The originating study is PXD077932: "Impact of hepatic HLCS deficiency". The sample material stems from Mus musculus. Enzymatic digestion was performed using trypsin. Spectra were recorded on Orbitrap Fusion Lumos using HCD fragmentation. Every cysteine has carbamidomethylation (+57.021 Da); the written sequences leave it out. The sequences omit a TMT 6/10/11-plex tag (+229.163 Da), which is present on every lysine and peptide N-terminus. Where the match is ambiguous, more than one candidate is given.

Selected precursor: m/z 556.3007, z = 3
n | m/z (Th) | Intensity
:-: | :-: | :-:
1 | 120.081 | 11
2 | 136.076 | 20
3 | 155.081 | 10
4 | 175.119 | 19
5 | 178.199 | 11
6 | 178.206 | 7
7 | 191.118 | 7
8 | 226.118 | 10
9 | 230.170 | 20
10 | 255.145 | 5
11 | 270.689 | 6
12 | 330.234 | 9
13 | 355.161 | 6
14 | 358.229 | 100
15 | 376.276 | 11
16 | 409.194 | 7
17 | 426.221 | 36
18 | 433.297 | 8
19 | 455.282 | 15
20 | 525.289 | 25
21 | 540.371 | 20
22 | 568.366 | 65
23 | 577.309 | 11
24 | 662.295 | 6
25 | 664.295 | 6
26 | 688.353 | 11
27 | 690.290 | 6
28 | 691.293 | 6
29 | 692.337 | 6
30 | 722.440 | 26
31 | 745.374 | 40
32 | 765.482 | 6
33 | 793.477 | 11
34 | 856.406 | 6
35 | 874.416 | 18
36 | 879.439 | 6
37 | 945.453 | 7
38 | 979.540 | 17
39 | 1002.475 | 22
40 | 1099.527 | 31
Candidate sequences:
* QPLPGAEGYVGGHR: 99%
Monoisotopic mass: 1665.8790 Da
Precursor mass error: +0.8 ppm
Matched intensity: 83%
Bonds covered: 11 of 13
Protein: Testis-expressed protein 2 (Tex2, Q6ZPJ0)
Residues: 971-984
Stretches of unproven order: G11-H13
Peak labels:
ion	m/z
y1	175.119
y4	426.221
y5	525.289
y6	688.353
y7	745.374
y8	874.416
y9	945.453
y10	1002.475
y11	1099.527
b1	358.229
b2	455.282
b3	568.366
b5	722.440
b6	793.477
b8	979.540
y4-NH3	409.194
y8-H2O	856.406
a1	330.234
a3	540.371
a6	765.482
internal PG	155.081
internal PGA	226.118
internal PGAE	355.161
immonium Y	136.076
tag ion	230.170